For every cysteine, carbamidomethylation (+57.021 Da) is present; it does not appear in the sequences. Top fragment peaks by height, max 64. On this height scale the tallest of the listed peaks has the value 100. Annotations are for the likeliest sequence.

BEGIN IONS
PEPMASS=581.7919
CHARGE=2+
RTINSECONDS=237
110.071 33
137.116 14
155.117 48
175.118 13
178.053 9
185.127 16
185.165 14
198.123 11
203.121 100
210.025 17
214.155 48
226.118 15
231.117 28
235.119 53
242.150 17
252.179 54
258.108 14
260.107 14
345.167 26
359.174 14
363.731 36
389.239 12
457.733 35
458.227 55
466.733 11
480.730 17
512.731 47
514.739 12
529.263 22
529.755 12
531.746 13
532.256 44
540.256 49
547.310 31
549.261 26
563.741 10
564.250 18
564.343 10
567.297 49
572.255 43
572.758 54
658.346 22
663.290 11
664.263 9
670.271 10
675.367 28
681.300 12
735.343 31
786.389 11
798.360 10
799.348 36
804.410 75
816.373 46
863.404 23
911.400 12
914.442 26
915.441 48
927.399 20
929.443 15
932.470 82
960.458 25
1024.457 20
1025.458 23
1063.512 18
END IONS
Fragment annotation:
- y2+ +PK(+8.01), 252.179
- y3+ +H, 389.239
- y5+ +GT, 547.310
- y6+ +Q, 675.367
- y7+ +E, 804.410
- y8+ +Q, 932.470
- y8++, 466.733
- y9+ +M, 1063.512
- y9++, 532.256
- b2+ +VM, 231.117
- b3+ +Q, 359.174
- b8+, 911.400
- y1-H2O+, 137.116
- y6-NH3+, 658.346
- y7-H2O+, 786.389
- y8-NH3+, 915.441
- y8-H2O++, 457.733
- y8-NH3++, 458.227
- a2+, 203.121
- internal-HP, 235.119
- internal-QE, 258.108
- internal-MQ, 260.107
- Imm-H, 110.071
Candidates:
1. VMQEQGTHPK(+8.01) - very high, 99%
Modifications: a heavy SILAC label on K10 | Calculated monoisotopic mass: 1161.5692 Da | Precursor mass error: +0.0 ppm | Bonds covered: 7 of 9 | Source protein: Myosin-9 (MYH9, P35579) | Species: Homo sapiens | Measured neutral mass: 1161.569 Da | Order taken from the database: G6-T7, P9-K10

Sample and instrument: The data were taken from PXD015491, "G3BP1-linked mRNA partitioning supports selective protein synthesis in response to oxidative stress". The sample originates from Homo sapiens. The study asks how the stress granule nucleator G3BP1 partitions mRNAs and proteins under arsenite-induced oxidative stress in prostate cancer PC-3 cells. For proteomics, APEX proximity labelling compared heavy SILAC cells expressing APEX-G3BP1 with light SILAC cells expressing empty APEX vector, with or without arsenite. Biotinylated proteins were pulled down with streptavidin and the light and heavy samples were mixed per run. Recorded for this sample: strain: PC-3; material: cells; extract: streptavidin pull-down of APEX-biotinylated proteins; silac mix: light empty-vector APEX control and heavy APEX-G3BP1. Proteins were digested with trypsin. Run on Orbitrap Fusion Lumos, fragmented with HCD.